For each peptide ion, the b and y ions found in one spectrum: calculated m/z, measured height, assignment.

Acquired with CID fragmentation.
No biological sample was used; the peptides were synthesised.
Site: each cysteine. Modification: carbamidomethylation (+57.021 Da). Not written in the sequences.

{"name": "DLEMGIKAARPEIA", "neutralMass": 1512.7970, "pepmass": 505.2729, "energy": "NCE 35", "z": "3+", "mzs": [203.1390, 229.1183, 293.1714, 328.6899, 332.1816, 358.1609, 364.2085, 394.2046, 428.2560, 429.2344, 429.7231, 465.2417, 484.7980, 489.2014, 513.3087, 543.2922, 546.2228, 578.8290, 585.3355, 656.3399, 656.3726, 659.3069, 699.8923, 712.8820, 727.4097, 787.4019, 855.5047, 858.4390, 929.4761, 968.5887, 1025.6102, 1085.5771, 1156.6506], "intensities": [2, 34, 1, 1, 1, 11, 2, 4, 12, 7, 7, 2, 5, 6, 18, 9, 2, 42, 5, 52, 52, 9, 2, 100, 13, 1, 1, 1, 1, 1, 1, 1, 1], "label": ["y_2", "b_2", "y_5++", "y_6++", "y_3", "b_3", "y_7++", "b_7++", "y_8++", "y_4", "b_8++", "b_9++", "y_9++", "b_4", "y_10++", "b_10++", "b_5", "y_11++", "y_5", "b_12++", "y_6", "b_6", "y_13++", "b_13++", "y_7", "b_7", "y_8", "b_8", "b_9", "y_9", "y_10", "b_10", "y_11"]}

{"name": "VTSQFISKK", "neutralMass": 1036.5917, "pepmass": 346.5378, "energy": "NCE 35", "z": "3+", "mzs": [138.1075, 147.1128, 181.6235, 201.1234, 238.1656, 275.2078, 288.1554, 311.6998, 362.2398, 375.7291, 416.2140, 419.2451, 446.2504, 469.7689, 475.3239, 563.2824, 622.3923, 676.3665, 750.4509, 763.3985], "intensities": [2, 1, 1, 19, 1, 1, 1, 1, 9, 1, 2, 100, 1, 92, 14, 4, 2, 1, 1, 1], "label": ["y_2++", "y_1", "y_3++", "b_2", "y_4++", "y_2", "b_3", "y_5++", "y_3", "y_6++", "b_4", "y_7++", "b_8++", "y_8++", "y_4", "b_5", "y_5", "b_6", "y_6", "b_7"]}

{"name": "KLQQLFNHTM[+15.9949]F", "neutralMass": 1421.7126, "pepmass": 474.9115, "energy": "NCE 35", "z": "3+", "mzs": [166.0863, 242.1863, 249.6554, 276.1178, 306.1974, 313.1216, 333.1392, 370.2449, 379.7316, 406.6734, 414.1693, 436.7531, 463.2155, 498.3035, 505.2825, 527.2448, 551.2283, 555.8063, 591.2740, 611.3875, 629.3240, 647.8161, 665.2712, 758.4559, 812.3396, 872.4988, 925.4236, 1009.5578, 1110.6055, 1294.6249], "intensities": [11, 1, 2, 1, 4, 2, 1, 2, 5, 5, 6, 1, 6, 13, 3, 1, 1, 10, 1, 13, 100, 2, 18, 1, 12, 1, 1, 1, 1, 1], "label": ["y_1", "b_2", "b_4++", "y_4++", "b_5++", "y_2", "y_5++", "b_3", "b_6++", "y_6++", "y_3", "b_7++", "y_7++", "b_4", "b_8++", "y_8++", "y_4", "b_9++", "y_9++", "b_5", "b_10++", "y_10++", "y_5", "b_6", "y_6", "b_7", "y_7", "b_8", "b_9", "y_10"]}

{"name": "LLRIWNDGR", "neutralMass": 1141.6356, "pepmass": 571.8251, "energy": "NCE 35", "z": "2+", "mzs": [175.1190, 227.1754, 231.1088, 232.1404, 324.1484, 341.7236, 347.1674, 383.2765, 456.2585, 458.7410, 461.2103, 484.7693, 496.3606, 515.2831, 647.2896, 682.4399, 760.3737, 796.4828, 911.5098, 916.4748, 968.5312, 1029.5588], "intensities": [3, 2, 1, 50, 1, 1, 1, 5, 2, 4, 2, 2, 4, 3, 6, 4, 10, 2, 100, 1, 5, 1], "label": ["y_1", "b_2", "y_4++", "y_2", "y_5++", "b_5++", "y_3", "b_3", "b_7++", "y_7++", "y_4", "b_8++", "b_4", "y_8++", "y_5", "b_5", "y_6", "b_6", "b_7", "y_7", "b_8", "y_8"]}

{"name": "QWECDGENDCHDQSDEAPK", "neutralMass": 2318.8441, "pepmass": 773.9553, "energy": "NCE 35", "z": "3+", "mzs": [244.1656, 280.1397, 315.1452, 315.2027, 444.1878, 444.2453, 445.1985, 513.7280, 559.2722, 593.7433, 604.2184, 646.3043, 651.2568, 708.2783, 716.2380, 719.2454, 773.7515, 774.3629, 776.2668, 801.3102, 837.7808, 858.8237, 881.2968, 889.3898, 905.3094, 938.8103, 938.8391, 1003.3316, 1003.3604, 1019.3524, 1026.4487, 1038.8501, 1096.4000, 1134.3793, 1186.4794, 1294.4099, 1301.5062, 1415.5492, 1544.5918, 1601.6133], "intensities": [8, 7, 12, 12, 28, 28, 9, 15, 8, 68, 2, 13, 20, 64, 6, 6, 1, 1, 1, 100, 1, 58, 1, 14, 1, 82, 82, 47, 47, 2, 5, 1, 5, 3, 2, 2, 2, 1, 1, 1], "label": ["y_2", "y_5++", "b_2", "y_3", "b_3", "y_4", "y_8++", "y_9++", "y_5", "y_10++", "b_4", "y_6", "y_11++", "y_12++", "b_11++", "b_5", "b_12++", "y_7", "b_6", "y_14++", "b_13++", "y_15++", "b_14++", "y_8", "b_7", "b_15++", "y_16++", "b_16++", "y_17++", "b_8", "y_9", "b_17++", "y_18++", "b_9", "y_10", "b_10", "y_11", "y_12", "y_13", "y_14"]}

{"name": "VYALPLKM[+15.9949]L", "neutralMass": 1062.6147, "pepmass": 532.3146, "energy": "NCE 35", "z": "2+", "mzs": [263.1390, 279.1373, 309.1882, 334.1761, 365.7302, 393.2496, 401.2488, 407.2323, 447.2602, 466.7673, 482.7804, 520.3163, 544.3130, 617.3691, 657.3970, 730.4532, 785.4920, 801.4903, 932.5274, 964.5536], "intensities": [18, 3, 1, 38, 1, 1, 1, 3, 35, 15, 1, 1, 1, 100, 2, 13, 7, 33, 7, 1], "label": ["b_2", "y_2", "y_5++", "b_3", "y_6++", "b_7++", "y_7++", "y_3", "b_4", "b_8++", "y_8++", "y_4", "b_5", "y_5", "b_6", "y_6", "b_7", "y_7", "b_8", "y_8"]}